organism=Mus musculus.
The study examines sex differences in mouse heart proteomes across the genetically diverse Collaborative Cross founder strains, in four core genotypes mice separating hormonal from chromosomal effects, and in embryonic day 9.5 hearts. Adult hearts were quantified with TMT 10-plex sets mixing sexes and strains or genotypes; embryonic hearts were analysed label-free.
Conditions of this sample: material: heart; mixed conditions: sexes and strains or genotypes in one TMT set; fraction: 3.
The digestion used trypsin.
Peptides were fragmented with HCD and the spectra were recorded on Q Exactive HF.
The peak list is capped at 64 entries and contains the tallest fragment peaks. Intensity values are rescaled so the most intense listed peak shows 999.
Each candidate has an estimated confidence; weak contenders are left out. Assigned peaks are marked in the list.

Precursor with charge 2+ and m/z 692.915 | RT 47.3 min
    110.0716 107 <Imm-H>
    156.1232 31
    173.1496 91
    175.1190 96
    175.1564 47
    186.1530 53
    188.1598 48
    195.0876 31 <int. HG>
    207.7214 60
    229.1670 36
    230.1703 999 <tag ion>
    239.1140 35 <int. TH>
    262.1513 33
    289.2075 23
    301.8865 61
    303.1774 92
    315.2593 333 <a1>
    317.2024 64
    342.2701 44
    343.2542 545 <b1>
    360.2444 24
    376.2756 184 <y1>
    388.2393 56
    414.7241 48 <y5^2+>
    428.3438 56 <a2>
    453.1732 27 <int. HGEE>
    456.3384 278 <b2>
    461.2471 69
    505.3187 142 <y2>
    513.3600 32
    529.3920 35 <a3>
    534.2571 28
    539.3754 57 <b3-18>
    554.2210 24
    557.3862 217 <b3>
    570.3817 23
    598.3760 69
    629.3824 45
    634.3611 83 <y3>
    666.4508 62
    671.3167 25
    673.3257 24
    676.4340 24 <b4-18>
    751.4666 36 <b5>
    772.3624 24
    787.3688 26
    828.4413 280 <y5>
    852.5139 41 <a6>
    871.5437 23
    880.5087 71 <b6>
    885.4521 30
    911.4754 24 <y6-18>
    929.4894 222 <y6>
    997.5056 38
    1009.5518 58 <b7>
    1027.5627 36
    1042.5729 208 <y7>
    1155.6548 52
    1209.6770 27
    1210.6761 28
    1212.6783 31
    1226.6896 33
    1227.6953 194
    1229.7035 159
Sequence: (+229.16)-IITHGEEK(+229.16)
Match probability: 0.99
Modifications: a TMT 6/10/11-plex tag on the N-terminus and a TMT 6/10/11-plex tag on K8 | Formula: C56[13C]8H107N13[15N]2O18 | Theoretical neutral mass: 1383.8128 Da | Explained intensity: 68% | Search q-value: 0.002 | Protein: Myosin regulatory light chain 2, ventricular/cardiac muscle isoform (Myl2, P51667) | Species: Mus musculus | Residues the ladder does not order: H4-G5